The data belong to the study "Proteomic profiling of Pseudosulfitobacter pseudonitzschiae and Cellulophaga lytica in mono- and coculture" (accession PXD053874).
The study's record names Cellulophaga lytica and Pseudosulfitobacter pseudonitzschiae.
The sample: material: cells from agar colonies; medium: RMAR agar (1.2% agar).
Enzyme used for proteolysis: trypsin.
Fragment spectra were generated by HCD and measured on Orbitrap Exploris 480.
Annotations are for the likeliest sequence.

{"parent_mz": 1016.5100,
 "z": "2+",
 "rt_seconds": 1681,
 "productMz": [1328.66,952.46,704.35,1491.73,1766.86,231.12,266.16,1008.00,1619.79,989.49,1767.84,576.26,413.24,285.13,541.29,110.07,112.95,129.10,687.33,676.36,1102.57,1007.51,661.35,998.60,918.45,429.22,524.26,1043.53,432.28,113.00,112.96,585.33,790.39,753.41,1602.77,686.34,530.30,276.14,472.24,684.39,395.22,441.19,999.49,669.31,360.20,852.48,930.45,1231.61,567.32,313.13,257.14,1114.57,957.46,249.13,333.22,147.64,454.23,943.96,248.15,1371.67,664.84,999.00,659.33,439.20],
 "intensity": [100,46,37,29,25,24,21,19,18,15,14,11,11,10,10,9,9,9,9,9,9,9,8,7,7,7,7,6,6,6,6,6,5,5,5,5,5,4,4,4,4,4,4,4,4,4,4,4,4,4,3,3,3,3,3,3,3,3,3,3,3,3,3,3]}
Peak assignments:
360.20 → y3
530.30 → y5
661.35 → y6
790.39 → y7
918.45 → y8
989.49 → y9
1102.57 → y10
1231.61 → y11
1328.66 → y12
664.84 → y12++
1491.73 → y13
1619.79 → y14
1766.86 → y15
952.46 → y16++
266.16 → b2
541.29 → b4
704.35 → b5
930.45 → b7
1043.53 → b8
1114.57 → b9
1371.67 → b11
686.34 → b11++
1602.77 → y14-NH3
248.15 → b2-H2O
249.13 → b2-NH3
395.22 → b3-H2O
524.26 → b4-NH3
687.33 → b5-NH3
676.36 → a5
1007.51 → parent-H2O++
1008.00 → parent-NH3++
257.14 → int. HF-CO
276.14 → int. FQ
285.13 → int. HF
439.20 → int. FQY
576.26 → int. HFQY
110.07 → imm. H
First choice: KHFQYPEIAQEMGIQGR
Confidence: confident
Alternatives: nothing close
Modifications: none; Molecular formula: C90H138N26O26S; Matched intensity: 74%; Bonds covered: 13 of 16; Protein: TonB family protein (Celly_1880, F0RCK6); Position in protein: 162-178; Species: Cellulophaga lytica; Observed mass: 2031.005 Da